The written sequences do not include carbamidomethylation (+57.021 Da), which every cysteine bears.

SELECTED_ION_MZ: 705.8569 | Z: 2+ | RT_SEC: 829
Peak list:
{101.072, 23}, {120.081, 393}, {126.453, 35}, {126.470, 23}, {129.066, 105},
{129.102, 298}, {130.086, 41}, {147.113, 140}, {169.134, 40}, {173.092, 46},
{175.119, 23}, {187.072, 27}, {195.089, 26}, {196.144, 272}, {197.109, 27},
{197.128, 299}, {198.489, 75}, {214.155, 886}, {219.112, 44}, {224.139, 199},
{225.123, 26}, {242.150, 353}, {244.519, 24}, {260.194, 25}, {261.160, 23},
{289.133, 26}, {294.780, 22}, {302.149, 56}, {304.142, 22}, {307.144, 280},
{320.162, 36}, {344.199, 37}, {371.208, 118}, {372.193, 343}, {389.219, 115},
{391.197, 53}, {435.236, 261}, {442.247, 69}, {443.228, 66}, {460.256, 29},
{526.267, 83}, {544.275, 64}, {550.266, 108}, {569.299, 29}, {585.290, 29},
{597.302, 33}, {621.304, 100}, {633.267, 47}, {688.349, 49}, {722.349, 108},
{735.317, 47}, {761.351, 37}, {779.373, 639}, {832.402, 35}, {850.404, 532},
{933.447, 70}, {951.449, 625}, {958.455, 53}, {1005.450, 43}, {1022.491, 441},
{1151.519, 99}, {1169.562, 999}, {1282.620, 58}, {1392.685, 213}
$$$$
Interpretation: QIFATAGTADKCK, 99%
Error: +1.4 ppm | Intensity explained: 82% | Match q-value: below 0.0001 | Source protein: Enoyl reductase (ER) domain-containing protein (SMACR_06578, A0A8S8ZW39) | Species: Sordaria macrospora | Measured neutral mass: 1409.699 Da | Order taken from the database: Q1-I2
Fragment ions: y11 (1169.56) | a2 (214.16) | y7 (779.37) | y9 (951.45) | y8 (850.40) | y10 (1022.49) | immonium F (120.08) | b2 (242.15) | b3-NH3 (372.19) | y1-H2O (129.10) | y2 (307.14) | y3 (435.24) | b2-H2O (224.14) | y1 (147.11) | b3-H2O (371.21) | b3 (389.22) | y4 (550.27) | y6 (722.35) | int. AG (129.07) | y5 (621.30) | y9-H2O (933.45) | b4-H2O (442.25) | b4-NH3 (443.23) | b5-NH3 (544.28) | int. FAT-H2O (302.15) | b10-H2O (958.46) | int. FATA (391.20) | int. AT (173.09) | int. FA (219.11) | y1-NH3 (130.09) | int. FAT (320.16) | y8-H2O (832.40) | y11 2+ (585.29) | b4 (460.26) | int. AD (187.07) | y2-H2O (289.13) | b2-NH3 (225.12) | a1 (101.07) | int. IF (261.16)

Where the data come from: The sample originates from Sordaria macrospora. Experimental condition: strain: R19027 (wild type); genotype: wild type; genome: PRJNA391581; material: mycelium; time: 7 days; medium: BMM liquid medium; method: trypsin digestion, pH 8. Digestion enzyme: trypsin.